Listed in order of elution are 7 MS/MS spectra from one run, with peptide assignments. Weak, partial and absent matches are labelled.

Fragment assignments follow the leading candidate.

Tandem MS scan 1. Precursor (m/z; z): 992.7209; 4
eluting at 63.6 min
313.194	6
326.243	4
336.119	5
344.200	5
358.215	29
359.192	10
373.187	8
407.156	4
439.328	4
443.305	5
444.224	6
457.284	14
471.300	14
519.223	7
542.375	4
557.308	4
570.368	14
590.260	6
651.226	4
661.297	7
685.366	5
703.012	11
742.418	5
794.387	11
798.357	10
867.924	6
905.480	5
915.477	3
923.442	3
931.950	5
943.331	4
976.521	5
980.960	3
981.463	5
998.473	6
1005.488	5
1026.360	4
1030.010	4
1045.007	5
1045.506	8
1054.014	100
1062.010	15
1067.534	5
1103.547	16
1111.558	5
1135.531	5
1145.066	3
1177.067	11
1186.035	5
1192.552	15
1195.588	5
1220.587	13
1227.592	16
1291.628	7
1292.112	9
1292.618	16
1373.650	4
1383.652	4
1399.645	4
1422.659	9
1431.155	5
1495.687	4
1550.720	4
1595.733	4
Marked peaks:
359.19 → y3
519.22 → y4
590.26 → y5
661.30 → y6
798.36 → y7
998.47 → y9
1135.53 → y10
1192.55 → y11
1291.63 → y12
1422.66 → y13
1550.72 → y14
867.92 → y16++
931.95 → y17++
1005.49 → y18++
1054.01 → y19++
703.01 → y19+++
1103.55 → y20++
1177.07 → y21++
1227.59 → y22++
1292.11 → y23++
1373.65 → y24++
1431.16 → y25++
1495.69 → y26++
358.22 → b3
471.30 → b4
570.37 → b5
742.42 → b7
905.48 → b8
976.52 → b9
1220.59 → b11
1383.65 → b12
923.44 → y17-NH3++
1045.01 → y19-H2O++
1045.51 → y19-NH3++
1145.07 → y21-CH4SO++
1195.59 → y22-CH4SO++
1595.73 → b14-H2O
443.31 → a4
542.38 → a5
336.12 → internal GDY
344.20 → internal MLV
373.19 → internal PFQ
407.16 → internal GDYA
444.22 → internal PFQA
457.28 → internal LMLV
557.31 → internal PFQAL
685.37 → internal PFQALQ
1292.62 → y23++ isotope
Assignment: ILMLVGDYAEDYETM(+15.99)VPFQALQMVGHTVHAAC(+57.02)PDK with an M+2 precursor (prob. 0.99)
Calculated mass: 3964.8508 Da
Order not fixed by the main ion series: I1-M3, G6-D7, A20-L21, T27-V28, P33-K35

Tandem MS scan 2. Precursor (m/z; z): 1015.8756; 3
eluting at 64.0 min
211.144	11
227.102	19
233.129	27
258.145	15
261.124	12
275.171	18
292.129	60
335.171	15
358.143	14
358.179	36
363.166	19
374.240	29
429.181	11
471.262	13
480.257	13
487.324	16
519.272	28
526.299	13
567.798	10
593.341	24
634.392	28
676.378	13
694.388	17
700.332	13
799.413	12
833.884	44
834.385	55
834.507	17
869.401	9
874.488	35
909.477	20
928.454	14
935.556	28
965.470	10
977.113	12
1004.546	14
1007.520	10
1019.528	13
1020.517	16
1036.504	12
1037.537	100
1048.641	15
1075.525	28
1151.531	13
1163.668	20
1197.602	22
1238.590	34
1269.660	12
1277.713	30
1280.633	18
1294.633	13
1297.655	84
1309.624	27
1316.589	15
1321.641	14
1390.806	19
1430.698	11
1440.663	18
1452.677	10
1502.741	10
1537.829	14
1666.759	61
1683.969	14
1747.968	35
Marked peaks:
275.17 → y2
374.24 → y3
487.32 → y4
634.39 → y5
834.51 → y7
935.56 → y8
1048.64 → y9
1163.67 → y10
1277.71 → y11
1390.81 → y12
1537.83 → y13
1747.97 → y15
874.49 → y15++
1004.55 → y17++
480.26 → b4
593.34 → b5
694.39 → b6
909.48 → b8
1037.54 → b9
519.27 → b9++
567.80 → b10++
1297.66 → b11
258.15 → y2-NH3
1683.97 → y15-CH4SO
676.38 → b6-H2O
1019.53 → b9-H2O
1020.52 → b9-NH3
1280.63 → b11-NH3
1197.60 → b21-NH3++
1269.66 → a11
211.14 → internal PL
233.13 → internal PY-CO
261.12 → internal PY
358.18 → internal PYP
471.26 → internal PYPL
700.33 → internal PLM(+15.99)LND
Assignment: HTIQLTTNQPYPLM(+15.99)LNDLTSIFIVQK with an M+1 precursor (prob. 0.99)
Calculated mass: 3043.6052 Da
Order not fixed by the main ion series: H1-Q4, T7-N8, P12-L13, S20-I21, Q25-K26

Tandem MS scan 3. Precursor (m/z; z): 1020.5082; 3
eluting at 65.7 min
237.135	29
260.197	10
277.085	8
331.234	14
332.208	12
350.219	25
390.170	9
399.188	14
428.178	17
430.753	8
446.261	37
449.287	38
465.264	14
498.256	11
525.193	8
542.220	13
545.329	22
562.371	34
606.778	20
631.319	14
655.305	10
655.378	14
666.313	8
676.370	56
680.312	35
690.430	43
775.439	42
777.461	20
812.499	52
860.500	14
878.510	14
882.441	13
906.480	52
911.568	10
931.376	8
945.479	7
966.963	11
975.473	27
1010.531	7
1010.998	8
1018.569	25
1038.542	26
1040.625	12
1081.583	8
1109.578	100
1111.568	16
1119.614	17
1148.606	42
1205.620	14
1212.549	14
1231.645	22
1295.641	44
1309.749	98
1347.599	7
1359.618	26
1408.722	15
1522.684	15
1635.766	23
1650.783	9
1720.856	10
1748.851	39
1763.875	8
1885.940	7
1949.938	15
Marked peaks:
260.20 → y2
331.23 → y3
446.26 → y4
545.33 → y5
676.37 → y6
775.44 → y7
906.48 → y8
1148.61 → y10
1295.64 → y11
1408.72 → y12
1949.94 → y17
975.47 → y17++
1011.00 → y18++
237.14 → b2
350.22 → b3
449.29 → b4
562.37 → b5
690.43 → b6
777.46 → b7
878.51 → b8
1038.54 → b9
1109.58 → b10
1650.78 → b15
1763.88 → b16
882.44 → b16++
1231.65 → y11-CH4SO
1885.94 → y17-CH4SO
966.96 → y17-NH3++
332.21 → b3-H2O
860.50 → b8-H2O
430.75 → b8-H2O++
1081.58 → a10
277.09 → internal M(+15.99)E
390.17 → internal LM(+15.99)E
428.18 → internal PTND
542.22 → internal PTNDN
655.31 → internal PTNDNL
Assignment: HVIVLQSTC(+57.02)APTNDNLM(+15.99)ELMVMVDALK with an M+1 precursor (prob. 0.99)
Calculated mass: 3057.5007 Da
Order not fixed by the main ion series: H1-V2, P11-N15, E18-L19, L26-K27

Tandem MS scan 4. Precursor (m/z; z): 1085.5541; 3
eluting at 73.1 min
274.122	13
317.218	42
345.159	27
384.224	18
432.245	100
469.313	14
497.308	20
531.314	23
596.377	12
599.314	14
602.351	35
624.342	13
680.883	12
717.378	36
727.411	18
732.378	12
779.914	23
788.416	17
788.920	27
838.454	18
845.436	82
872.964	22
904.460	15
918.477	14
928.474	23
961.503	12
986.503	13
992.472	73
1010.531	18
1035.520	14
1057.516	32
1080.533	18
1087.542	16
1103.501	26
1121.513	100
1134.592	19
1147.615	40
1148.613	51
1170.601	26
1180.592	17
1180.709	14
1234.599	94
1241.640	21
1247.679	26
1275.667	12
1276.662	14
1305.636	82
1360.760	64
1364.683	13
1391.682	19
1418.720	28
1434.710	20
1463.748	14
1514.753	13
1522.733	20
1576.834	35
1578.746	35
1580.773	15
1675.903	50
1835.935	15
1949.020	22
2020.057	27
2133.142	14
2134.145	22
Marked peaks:
317.22 → y3
432.25 → y4
531.31 → y5
602.35 → y6
717.38 → y7
788.42 → y8
845.44 → y9
992.47 → y10
1121.51 → y11
1234.60 → y12
1305.64 → y13
1418.72 → y14
1578.75 → y15
384.22 → b5
497.31 → b6
596.38 → b7
1134.59 → b13
1247.68 → b14
624.34 → b14++
1360.76 → b15
680.88 → b15++
1576.83 → b17
788.92 → b17++
1675.90 → b18
838.45 → b18++
1835.94 → b19
918.48 → b19++
1949.02 → b20
2020.06 → b21
1010.53 → b21++
2133.14 → b22
928.47 → y10-CH4SO
1057.52 → y11-CH4SO
1103.50 → y11-H2O
1170.60 → y12-CH4SO
1241.64 → y13-CH4SO
1514.75 → y15-CH4SO
779.91 → b17-H2O++
469.31 → a6
274.12 → internal C(+57.02)L
345.16 → internal C(+57.02)LA
2134.15 → b22 isotope
Assignment: VIGGGIVGTHAGDLISEVC(+57.02)LAIEM(+15.99)GADAVDIGK with an M+1 precursor (prob. 0.99)
Calculated mass: 3252.6370 Da
Order not fixed by the main ion series: V1-G5, G8-D13, S16-E17, I31-K33

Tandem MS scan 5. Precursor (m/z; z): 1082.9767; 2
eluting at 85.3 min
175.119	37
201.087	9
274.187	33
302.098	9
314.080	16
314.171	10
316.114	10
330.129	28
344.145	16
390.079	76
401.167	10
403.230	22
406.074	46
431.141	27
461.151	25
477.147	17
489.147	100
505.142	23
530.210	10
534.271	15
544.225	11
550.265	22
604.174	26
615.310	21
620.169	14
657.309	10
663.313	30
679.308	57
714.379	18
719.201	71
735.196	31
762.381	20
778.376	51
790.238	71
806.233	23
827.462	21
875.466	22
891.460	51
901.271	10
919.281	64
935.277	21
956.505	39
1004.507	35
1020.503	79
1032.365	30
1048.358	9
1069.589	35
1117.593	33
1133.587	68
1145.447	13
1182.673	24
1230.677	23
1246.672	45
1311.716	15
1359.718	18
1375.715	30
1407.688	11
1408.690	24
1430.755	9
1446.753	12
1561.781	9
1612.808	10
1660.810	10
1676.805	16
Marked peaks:
175.12 → y1
274.19 → y2
403.23 → y3
550.27 → y4
679.31 → y5
778.38 → y6
891.46 → y7
1020.50 → y8
1133.59 → y9
1246.67 → y10
1375.72 → y11
1446.75 → y12
1561.78 → y13
1676.81 → y14
390.08 → b3
489.15 → b4
604.17 → b5
719.20 → b6
790.24 → b7
919.28 → b8
1032.37 → b9
1145.45 → b10
615.31 → y5-CH4SO
714.38 → y6-CH4SO
827.46 → y7-CH4SO
956.51 → y8-CH4SO
1069.59 → y9-CH4SO
1182.67 → y10-CH4SO
1311.72 → y11-CH4SO
1612.81 → y14-CH4SO
901.27 → b8-H2O
461.15 → a4
201.09 → internal AE
302.10 → internal DDA
314.17 → internal AEL
316.11 → internal DAE
330.13 → internal VDD
401.17 → internal VDDA
431.14 → internal DDAE
Assignment: C(+39.99)DMVDDAELLELVEM(+15.99)EVR (prob. 0.70)

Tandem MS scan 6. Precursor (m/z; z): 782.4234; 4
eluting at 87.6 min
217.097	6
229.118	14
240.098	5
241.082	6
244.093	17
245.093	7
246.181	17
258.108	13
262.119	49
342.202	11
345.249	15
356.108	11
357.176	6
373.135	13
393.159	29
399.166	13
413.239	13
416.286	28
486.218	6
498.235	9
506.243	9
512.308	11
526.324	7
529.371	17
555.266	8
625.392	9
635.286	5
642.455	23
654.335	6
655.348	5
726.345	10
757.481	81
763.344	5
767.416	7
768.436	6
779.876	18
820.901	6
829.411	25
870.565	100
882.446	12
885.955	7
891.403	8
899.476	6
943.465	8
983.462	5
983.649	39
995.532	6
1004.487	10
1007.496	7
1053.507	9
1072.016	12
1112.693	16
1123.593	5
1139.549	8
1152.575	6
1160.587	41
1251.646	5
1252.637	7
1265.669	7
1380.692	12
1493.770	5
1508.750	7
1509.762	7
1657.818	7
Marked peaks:
246.18 → y2
345.25 → y3
416.29 → y4
529.37 → y5
642.46 → y6
757.48 → y7
870.57 → y8
983.65 → y9
1112.69 → y10
262.12 → b2
393.16 → b3
506.24 → b4
635.29 → b5
763.34 → b6
891.40 → b7
1004.49 → b8
1160.59 → b9
779.88 → b12++
1657.82 → b13
829.41 → b13++
885.96 → b14++
943.47 → b15++
1007.50 → b16++
1072.02 → b17++
245.09 → b2-NH3
820.90 → b13-NH3++
229.12 → internal LD
240.10 → internal EQ-H2O
244.09 → internal DQ
258.11 → internal EQ
342.20 → internal ILD
357.18 → internal LDQ
373.14 → internal DQE
399.17 → internal PWD
413.24 → internal DLLA
486.22 → internal LDQE
498.24 → internal PWDV
555.27 → internal RPWD
726.35 → internal PWDVLD
Assignment: FNMIEQQIRPWDVLDQEILDLLAVVK with an M+1 precursor (prob. 0.99)
Calculated mass: 3124.6631 Da
Order not fixed by the main ion series: F1-N2, P10-D12, V25-K26

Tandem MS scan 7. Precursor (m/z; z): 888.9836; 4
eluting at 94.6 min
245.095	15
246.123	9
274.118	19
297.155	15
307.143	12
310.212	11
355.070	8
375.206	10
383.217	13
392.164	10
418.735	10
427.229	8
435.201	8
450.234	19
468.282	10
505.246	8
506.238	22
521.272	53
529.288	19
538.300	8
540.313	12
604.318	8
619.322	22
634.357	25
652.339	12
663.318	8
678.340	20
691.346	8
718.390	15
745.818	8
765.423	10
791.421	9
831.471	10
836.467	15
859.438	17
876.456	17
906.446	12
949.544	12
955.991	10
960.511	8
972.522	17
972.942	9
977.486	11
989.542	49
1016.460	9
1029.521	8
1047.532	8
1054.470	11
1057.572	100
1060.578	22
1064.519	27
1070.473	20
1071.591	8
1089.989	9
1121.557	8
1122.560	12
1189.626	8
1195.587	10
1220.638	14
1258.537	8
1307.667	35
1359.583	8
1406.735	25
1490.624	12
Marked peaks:
307.14 → y2
435.20 → y3
506.24 → y4
619.32 → y5
718.39 → y6
831.47 → y7
960.51 → y8
1057.57 → y9
529.29 → y9++
1220.64 → y10
1307.67 → y11
1406.74 → y12
538.30 → b5
450.23 → b4-NH3
521.27 → b5-NH3
634.36 → b6-NH3
876.46 → b8-H2O
989.54 → b9-H2O
1060.58 → b10-H2O
297.16 → internal PQA
310.21 → internal LPV
468.28 → internal PVIAS
Assignment: QLPQALQN(+0.98)LALPVIASPMFIVSYPELVLAQC(+57.02)K (prob. 0.45) or Q(+0.98)LPQALQNLALPVIASPMFIVSYPELVLAQC(+57.02)K (prob. 0.30) or QLPQALQ(+0.98)NLALPVIASPMFIVSYPELVLAQC(+57.02)K (prob. 0.10)

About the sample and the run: The sample comes from Cupriavidus necator H16. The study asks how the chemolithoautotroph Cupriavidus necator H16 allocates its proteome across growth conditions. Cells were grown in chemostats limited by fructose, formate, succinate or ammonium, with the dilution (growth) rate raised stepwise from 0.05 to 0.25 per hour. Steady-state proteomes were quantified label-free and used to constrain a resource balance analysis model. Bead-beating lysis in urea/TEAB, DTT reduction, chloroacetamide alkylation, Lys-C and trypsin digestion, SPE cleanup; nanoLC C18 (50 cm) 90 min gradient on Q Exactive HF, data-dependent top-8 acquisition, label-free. Conditions of this sample: strain: H16 (DSM 428); genome: GCA_000009285.2; material: whole cells; setting: chemostat steady state; medium: minimal medium, ammonium limitation (fructose carbon source); dilution rate: 0.20 per hour. Protease for the digest: trypsin. Measured on Q Exactive HF (HCD).